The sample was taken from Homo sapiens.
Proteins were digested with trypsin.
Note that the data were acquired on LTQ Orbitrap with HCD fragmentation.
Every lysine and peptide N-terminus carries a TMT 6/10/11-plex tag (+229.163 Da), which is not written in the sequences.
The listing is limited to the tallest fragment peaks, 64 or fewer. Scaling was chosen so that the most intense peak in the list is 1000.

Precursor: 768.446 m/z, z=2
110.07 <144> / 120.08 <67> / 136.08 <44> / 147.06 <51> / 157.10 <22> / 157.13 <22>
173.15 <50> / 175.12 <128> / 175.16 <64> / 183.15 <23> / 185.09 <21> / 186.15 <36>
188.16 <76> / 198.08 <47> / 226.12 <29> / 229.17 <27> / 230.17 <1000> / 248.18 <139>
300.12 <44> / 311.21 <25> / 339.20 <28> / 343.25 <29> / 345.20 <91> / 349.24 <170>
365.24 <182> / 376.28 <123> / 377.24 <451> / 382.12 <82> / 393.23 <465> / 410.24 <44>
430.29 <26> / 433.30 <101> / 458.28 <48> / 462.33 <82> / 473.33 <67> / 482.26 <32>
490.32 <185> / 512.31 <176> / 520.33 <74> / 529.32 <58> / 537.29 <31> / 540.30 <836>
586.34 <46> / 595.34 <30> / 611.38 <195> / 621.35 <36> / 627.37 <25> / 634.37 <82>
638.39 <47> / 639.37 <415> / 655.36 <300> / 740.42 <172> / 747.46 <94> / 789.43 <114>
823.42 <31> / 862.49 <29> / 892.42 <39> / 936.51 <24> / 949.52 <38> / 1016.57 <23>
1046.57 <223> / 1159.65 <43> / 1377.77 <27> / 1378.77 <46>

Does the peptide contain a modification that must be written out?
No, none.

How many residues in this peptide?
Residue count: 10.

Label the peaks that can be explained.
  376.28 y1
  433.30 y2
  520.33 y3
  634.37 y4
  747.46 y5
  862.49 y6
  949.52 y7
  1046.57 y8
  1159.65 y9
  377.24 b1
  490.32 b2
  789.43 b5
  1016.57 b7
  349.24 a1
  462.33 a2
  300.12 internal PSD
  120.08 imm. F
  230.17 whole tag

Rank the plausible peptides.
FLPSDINSGK
Est. probability: 0.99

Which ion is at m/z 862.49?
The ion y6 accounts for m/z 862.49: the last 6 residues (DINSGK), charge 1+.